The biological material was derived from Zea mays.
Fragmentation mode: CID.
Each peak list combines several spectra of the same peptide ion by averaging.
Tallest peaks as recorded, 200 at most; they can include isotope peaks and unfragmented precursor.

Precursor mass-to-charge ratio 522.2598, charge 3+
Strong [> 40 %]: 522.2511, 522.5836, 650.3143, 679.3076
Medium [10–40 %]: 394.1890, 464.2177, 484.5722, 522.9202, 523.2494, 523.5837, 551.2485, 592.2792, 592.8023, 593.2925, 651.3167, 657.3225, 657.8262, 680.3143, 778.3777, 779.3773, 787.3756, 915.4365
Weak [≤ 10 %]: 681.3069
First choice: GGHEGLVHVSQMASR
Confidence: confident, 99%
Could also be: none found
Modifications: none | Chemical formula: C64H105N23O21S | Monoisotopic mass: 1563.7576 Da | Backbone bonds with an ion: 8 of 14
Fragment assignments: 394.1890 is b8(2+) | 464.2177 is y4 | 522.2511 is p(3+) | 522.5836 is p(3+) iso1 | 522.9202 is p(3+) iso2 | 523.2494 is a6 | 551.2485 is b6 | 592.2792 is y5 | 592.8023 is y11(2+) | 650.3143 is b7 | 651.3167 is b7 iso1 | 657.3225 is y12(2+) | 657.8262 is y12(2+) iso1 | 679.3076 is y6 | 680.3143 is y6 iso1 | 681.3069 is y6 iso2 | 778.3777 is y7 | 779.3773 is y7 iso1 | 787.3756 is b8 | 915.4365 is y8